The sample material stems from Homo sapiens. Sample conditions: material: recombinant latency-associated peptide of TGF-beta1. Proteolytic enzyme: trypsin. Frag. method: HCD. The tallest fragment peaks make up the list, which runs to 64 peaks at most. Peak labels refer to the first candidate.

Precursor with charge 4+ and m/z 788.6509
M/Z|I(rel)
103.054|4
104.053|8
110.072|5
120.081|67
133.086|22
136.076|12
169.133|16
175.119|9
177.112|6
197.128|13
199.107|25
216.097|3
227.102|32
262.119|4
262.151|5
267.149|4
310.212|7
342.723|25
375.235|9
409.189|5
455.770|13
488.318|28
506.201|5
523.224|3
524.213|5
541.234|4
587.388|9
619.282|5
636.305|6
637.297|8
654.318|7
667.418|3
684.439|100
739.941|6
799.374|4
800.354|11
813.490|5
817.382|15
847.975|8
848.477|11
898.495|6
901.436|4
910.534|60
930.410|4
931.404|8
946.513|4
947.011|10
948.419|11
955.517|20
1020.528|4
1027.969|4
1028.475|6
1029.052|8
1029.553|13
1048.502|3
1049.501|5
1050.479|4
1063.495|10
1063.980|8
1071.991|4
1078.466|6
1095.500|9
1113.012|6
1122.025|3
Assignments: y6 = 684.44 | F immonium = 120.08 | y8 = 910.53 | internal PE = 227.10 | y4 = 488.32 | y6++ = 342.72 | internal PE-CO = 199.11 | y17++ = 955.52 | internal VP-CO = 169.13 | b7 = 817.38 | y8++ = 455.77 | y18++ M+1 = 1029.55 | internal VP = 197.13 | Y immonium = 136.08 | b7-NH3 = 800.35 | b8 = 948.42 | y15++ M+1 = 848.48 | y17-NH3++ = 947.01 | b18-NH3++ = 1063.50 | y1 = 175.12 | b9 = 1095.50 | y3 = 375.24 | y5 = 587.39 | b8-NH3 = 931.40 | M immonium = 104.05 | y15++ = 847.98 | y18++ = 1029.05 | b6-NH3 = 637.30 | b6 = 654.32 | internal PVL = 310.21 | b17-NH3++ M+1 = 1028.48 | b6-H2O = 636.31 | b9-NH3 = 1078.47 | y13++ = 739.94 | b19-NH3++ = 1113.01 | y16++ = 898.50 | H immonium = 110.07 | y7 = 813.49 | b7++ = 409.19 | y2 = 262.15 | b5-NH3 = 524.21 | b18++ = 1071.99 | b17-NH3++ = 1027.97 | b5-H2O++ = 262.12 | b7-H2O = 799.37 | b8-H2O = 930.41 | b5 = 541.23 | y17-H2O++ = 946.51 | y18-NH3++ = 1020.53 | b2 = 216.10 | b5-H2O = 523.22 | y6-NH3 = 667.42
Candidates, best first:
- QSTHSIYMFFNTSELREAVPEPVLLSR (near certain, 99%)
Mods: none
Elemental formula: C141H219N37O43S
Calculated mass: 3150.5808 Da
Mass error: -2.0 ppm
Explained intensity: 90%
Protein: Transforming growth factor beta-1 proprotein (TGFB1, P01137)
Residues: 126-152
Species: Homo sapiens
Neutral mass: 3150.574 Da